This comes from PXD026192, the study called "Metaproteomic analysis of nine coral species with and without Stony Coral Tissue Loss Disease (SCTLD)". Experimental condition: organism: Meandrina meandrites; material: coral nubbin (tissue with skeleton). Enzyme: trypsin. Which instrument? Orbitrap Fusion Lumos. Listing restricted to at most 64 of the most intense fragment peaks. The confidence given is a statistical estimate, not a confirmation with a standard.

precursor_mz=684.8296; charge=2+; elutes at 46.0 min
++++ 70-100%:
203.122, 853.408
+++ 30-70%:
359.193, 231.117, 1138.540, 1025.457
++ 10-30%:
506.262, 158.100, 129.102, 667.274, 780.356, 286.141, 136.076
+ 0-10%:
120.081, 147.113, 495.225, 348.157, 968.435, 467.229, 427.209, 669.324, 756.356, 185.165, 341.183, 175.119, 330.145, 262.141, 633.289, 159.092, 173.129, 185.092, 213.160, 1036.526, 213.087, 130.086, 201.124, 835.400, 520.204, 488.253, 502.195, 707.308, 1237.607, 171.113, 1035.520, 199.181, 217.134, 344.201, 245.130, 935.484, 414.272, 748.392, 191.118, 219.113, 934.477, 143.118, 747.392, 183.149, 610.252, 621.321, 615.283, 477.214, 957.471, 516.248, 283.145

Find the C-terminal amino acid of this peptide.
K, lysine.

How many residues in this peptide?
The peptide has 12 residues.

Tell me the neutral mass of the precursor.
Subtract 1.00728 from the m/z and multiply the result by 2: 1367.645 Da.

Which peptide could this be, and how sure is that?
MVIGDPSYFPDK
Reliability: very high

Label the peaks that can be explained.
  147.113 y1
  262.141 y2
  359.193 y3
  506.262 y4
  669.324 y5
  756.356 y6
  853.408 y7
  427.209 y7++
  968.435 y8
  1025.457 y9
  1138.540 y10
  1237.607 y11
  231.117 b2
  344.201 b3
  516.248 b5
  129.102 y1-H2O
  130.086 y1-NH3
  341.183 y3-H2O
  488.253 y4-H2O
  835.400 y7-H2O
  203.122 a2
  143.118 internal IG-CO
  171.113 internal IG
  185.092 internal PS
  185.165 internal VI-CO
  213.087 internal DP
  213.160 internal VI
  217.134 internal FP-CO
  245.130 internal FP
  286.141 internal IGD
  330.145 internal PSY-H2O
  348.157 internal PSY
  495.225 internal PSYF
  707.308 internal PSYFPD
  120.081 imm F
  136.076 imm Y

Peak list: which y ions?
y1, y2, y3, y4, y5, y6, y7, y8, y9, y10 and y11.

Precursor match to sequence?
The expected m/z is 684.8288, making the error +1.1 ppm.